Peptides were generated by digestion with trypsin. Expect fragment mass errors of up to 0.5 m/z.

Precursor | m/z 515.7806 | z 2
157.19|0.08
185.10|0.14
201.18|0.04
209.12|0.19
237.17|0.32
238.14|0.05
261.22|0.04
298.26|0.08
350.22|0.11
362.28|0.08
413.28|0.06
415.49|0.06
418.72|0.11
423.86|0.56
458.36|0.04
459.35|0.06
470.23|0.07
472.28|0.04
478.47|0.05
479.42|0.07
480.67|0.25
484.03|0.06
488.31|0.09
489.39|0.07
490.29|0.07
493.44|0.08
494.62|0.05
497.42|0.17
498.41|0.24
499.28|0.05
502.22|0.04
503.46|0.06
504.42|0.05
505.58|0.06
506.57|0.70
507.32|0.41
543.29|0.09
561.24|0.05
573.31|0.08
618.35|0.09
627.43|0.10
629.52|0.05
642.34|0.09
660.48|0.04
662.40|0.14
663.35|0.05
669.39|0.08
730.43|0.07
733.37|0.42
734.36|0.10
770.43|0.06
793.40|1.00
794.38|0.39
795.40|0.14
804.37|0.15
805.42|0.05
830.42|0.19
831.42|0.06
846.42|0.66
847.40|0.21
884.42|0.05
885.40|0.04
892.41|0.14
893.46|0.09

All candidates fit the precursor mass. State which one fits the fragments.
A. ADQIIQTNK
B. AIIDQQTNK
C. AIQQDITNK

Result: B, AIIDQQTNK. b and y ions matched in the spectrum: 7 for A, 14 for B and 10 for C.

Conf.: 0.99
Marked peaks: precursor-H2O++ at 506.57, y7+ at 846.42, y7++ at 423.86, y6+ at 733.37, y7+ isotope at 847.40, b2+ at 185.10, y6+ isotope at 734.36, y5+ at 618.35, b3+ at 298.26, y3+ at 362.28, a2+ at 157.19, b6+ at 669.39, y4+ at 490.29, b7+ at 770.43, b4+ at 413.28, b8+ at 884.42, y4-H2O+ at 472.28, y2+ at 261.22